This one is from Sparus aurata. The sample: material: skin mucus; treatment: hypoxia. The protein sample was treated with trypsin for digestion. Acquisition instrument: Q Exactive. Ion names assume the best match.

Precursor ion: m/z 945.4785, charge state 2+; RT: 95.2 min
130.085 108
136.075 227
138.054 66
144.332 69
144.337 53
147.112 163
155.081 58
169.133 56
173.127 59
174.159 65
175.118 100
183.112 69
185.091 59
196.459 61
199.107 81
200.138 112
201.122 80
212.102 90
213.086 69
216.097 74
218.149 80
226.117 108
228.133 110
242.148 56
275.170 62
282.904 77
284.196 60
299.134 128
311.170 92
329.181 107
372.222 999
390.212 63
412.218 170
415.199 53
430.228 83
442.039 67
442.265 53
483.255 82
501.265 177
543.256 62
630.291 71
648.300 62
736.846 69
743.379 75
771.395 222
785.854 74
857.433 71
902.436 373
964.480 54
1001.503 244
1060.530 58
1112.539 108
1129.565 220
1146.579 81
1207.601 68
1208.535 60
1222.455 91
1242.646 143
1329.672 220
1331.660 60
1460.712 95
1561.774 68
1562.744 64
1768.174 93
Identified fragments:
mz,ion
147.112,y1 +K
218.149,y2 +A
275.170,y3 +G
372.222,y4 +P
501.265,y5 +E
771.395,y8 +GNV
902.436,y9 +M
1001.503,y10 +V
1129.565,y11 +Q
1242.646,y12 +L
1329.672,y13 +S
1460.712,y14 +M
1561.774,y15 +T
201.122,b2 +LS
329.181,b3 +Q
430.228,b4 +T
648.300,b6 +MS
130.085,y1-NH3
200.138,y2-H2O
483.255,y5-H2O
1112.539,y11-NH3
183.112,b2-H2O
311.170,b3-H2O
412.218,b4-H2O
543.256,b5-H2O
630.291,b6-H2O
743.379,b7-H2O
173.127,a2
155.081,internal PG
216.097,internal SQ
226.117,internal PGA
228.133,internal QV
242.148,internal LQ
Sequence: LSQTMSLQVMGNVEPGAK (prob. 99%)
PTMs: none | Monoisotopic mass: 1888.9387 Da | Mass error: +2.0 ppm | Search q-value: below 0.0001 | Taxon: Sparus aurata | Stretches of unproven order: L1-S2, G11-V13